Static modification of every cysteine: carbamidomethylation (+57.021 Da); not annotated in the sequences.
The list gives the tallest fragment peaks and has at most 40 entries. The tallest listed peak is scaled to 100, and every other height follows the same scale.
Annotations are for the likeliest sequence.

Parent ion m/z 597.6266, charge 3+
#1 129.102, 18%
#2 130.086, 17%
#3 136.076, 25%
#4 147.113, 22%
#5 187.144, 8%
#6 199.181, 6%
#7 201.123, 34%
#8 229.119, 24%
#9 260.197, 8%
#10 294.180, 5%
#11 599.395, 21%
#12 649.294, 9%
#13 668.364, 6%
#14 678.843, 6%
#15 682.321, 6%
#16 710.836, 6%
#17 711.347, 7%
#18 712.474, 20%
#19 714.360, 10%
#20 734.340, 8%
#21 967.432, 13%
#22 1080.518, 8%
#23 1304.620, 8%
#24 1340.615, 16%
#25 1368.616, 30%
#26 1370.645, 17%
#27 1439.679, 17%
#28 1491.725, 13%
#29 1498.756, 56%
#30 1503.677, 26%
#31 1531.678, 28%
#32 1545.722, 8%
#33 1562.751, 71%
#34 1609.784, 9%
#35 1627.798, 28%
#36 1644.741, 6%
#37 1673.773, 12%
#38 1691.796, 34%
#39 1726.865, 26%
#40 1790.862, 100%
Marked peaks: none
Candidate: no reliable match
Measured neutral mass: 1789.858 Da

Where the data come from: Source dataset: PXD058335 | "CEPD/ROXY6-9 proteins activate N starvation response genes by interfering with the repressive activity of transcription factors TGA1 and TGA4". Sample species: Arabidopsis thaliana. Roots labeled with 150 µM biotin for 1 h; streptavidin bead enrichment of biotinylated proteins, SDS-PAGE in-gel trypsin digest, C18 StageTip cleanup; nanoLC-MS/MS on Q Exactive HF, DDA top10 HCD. The sample: strain: Col-0; material: root; treatment: biotin 150 µM, 1 h; extract: streptavidin pull-down of biotinylated proteins. Proteolytic enzyme: trypsin. The spectra were recorded on Q Exactive HF. Fragments with a clear isotope pattern were recalculated as singly charged ions.